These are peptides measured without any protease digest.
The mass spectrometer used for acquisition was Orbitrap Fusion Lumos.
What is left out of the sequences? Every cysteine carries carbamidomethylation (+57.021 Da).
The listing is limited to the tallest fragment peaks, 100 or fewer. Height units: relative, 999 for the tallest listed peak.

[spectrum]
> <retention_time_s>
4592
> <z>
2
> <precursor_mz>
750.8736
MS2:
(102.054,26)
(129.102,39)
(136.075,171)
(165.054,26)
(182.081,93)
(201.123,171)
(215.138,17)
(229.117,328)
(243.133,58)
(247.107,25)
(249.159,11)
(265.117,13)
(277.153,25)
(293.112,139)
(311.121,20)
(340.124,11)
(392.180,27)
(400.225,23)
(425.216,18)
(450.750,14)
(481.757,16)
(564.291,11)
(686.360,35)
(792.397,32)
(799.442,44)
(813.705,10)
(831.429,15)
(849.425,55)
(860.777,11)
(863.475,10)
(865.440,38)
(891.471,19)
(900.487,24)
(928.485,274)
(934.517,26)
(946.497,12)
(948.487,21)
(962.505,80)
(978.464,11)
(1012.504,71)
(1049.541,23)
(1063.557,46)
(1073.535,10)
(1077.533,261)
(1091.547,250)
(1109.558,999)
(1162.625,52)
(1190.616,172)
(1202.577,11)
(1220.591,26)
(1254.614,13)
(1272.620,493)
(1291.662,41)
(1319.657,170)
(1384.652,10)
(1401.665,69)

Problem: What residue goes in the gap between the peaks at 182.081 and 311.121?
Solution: The residue mass of glutamate (E) is 129.043, which matches the gap of 129.040.

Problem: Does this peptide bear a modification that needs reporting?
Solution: No modifications to list.

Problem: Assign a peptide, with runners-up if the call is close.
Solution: VEYPFRVGELEY
Match probability: 99%

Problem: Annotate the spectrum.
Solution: y9 at 1109.558 | y10 at 1272.620 | b2 at 229.117 | b9 at 1077.533 | y9-H2O at 1091.547 | b10 at 1190.616 | a2 at 201.123 | imm Y at 136.075 | b11 at 1319.657 | y2-H2O at 293.112 | y1 at 182.081 | y8 at 1012.504 | y11 at 1401.665 | int EL at 243.133 | a10 at 1162.625 | a11 at 1291.662 | y7 at 865.440 | int PFRVGE at 686.360 | b6 at 792.397 | b3 at 392.180 | imm E at 102.054 | a9 at 1049.541 | b8 at 948.487 | y2 at 311.121 | b7 at 891.471 | int EL-CO at 215.138 | y10-H2O at 1254.614 | int YPFR at 564.291 | a7 at 863.475

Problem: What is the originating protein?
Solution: TPR and ankyrin repeat-containing protein 1 (TRANK1, O15050, Homo sapiens), residues 1004 to 1015.